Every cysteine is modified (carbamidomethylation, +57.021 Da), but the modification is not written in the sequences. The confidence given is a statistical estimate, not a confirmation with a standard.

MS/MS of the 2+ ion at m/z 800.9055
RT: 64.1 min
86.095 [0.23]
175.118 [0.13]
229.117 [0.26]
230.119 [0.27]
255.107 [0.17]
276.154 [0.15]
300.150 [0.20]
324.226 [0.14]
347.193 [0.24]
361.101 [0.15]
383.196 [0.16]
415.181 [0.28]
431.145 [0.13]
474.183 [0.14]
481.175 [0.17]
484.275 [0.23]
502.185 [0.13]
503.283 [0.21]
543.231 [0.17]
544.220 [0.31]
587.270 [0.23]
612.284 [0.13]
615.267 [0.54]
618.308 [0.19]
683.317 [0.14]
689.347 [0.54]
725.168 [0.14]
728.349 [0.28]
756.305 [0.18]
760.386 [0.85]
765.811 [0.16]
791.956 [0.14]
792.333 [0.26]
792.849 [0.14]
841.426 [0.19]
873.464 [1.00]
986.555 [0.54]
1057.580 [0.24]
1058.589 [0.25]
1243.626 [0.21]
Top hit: LDEDAALLAADGVAEK (0.99)
PTMs: none | Precursor error: -1.7 ppm | Cleavages seen: 10 of 15 | Source protein: Large ribosomal subunit protein uL15 (rplO, I3R7N7) | Position in protein: 70-85 | Organism: Haloferax mediterranei | Precursor neutral mass: 1599.796 Da | Order not fixed by the main ion series: L1-D2, E3-A5, G12-V13, E15-K16
Interpreted peaks:
86.095 [0.23] "imm. L/I"
175.118 [0.13] "?"
229.117 [0.26] "b2"
230.119 [0.27] "?"
255.107 [0.17] "?"
276.154 [0.15] "y2"
300.150 [0.20] "?"
324.226 [0.14] "?"
347.193 [0.24] "y3"
361.101 [0.15] "?"
383.196 [0.16] "?"
415.181 [0.28] "?"
431.145 [0.13] "?"
474.183 [0.14] "?"
481.175 [0.17] "?"
484.275 [0.23] "?"
502.185 [0.13] "?"
503.283 [0.21] "y5"
543.231 [0.17] "?"
544.220 [0.31] "b5"
587.270 [0.23] "a6"
612.284 [0.13] "?"
615.267 [0.54] "b6"
618.308 [0.19] "y6"
683.317 [0.14] "?"
689.347 [0.54] "y7"
725.168 [0.14] "?"
728.349 [0.28] "b7"
756.305 [0.18] "?"
760.386 [0.85] "y8"
765.811 [0.16] "?"
791.956 [0.14] "?"
792.333 [0.26] "?"
792.849 [0.14] "?"
841.426 [0.19] "b8"
873.464 [1.00] "y9"
986.555 [0.54] "y10"
1057.580 [0.24] "y11"
1058.589 [0.25] "y11+i"
1243.626 [0.21] "?"

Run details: Taxonomy: Haloferax mediterranei ATCC 33500. Sample conditions: strain: R-4 (ATCC 33500); material: membrane fraction (detergent micelles); genotype: wild type; treatment: anaerobic with 50 mM nitrate (denitrifying); time: 6 days anaerobic incubation; medium: 20% salt water with 0.5% yeast extract; extract: Triton X-100 solubilised membrane proteins; method: reversed-phase peptide LC, positive ESI QTOF, Auto MS/MS. The protease used was trypsin. Peptides were fragmented with CID.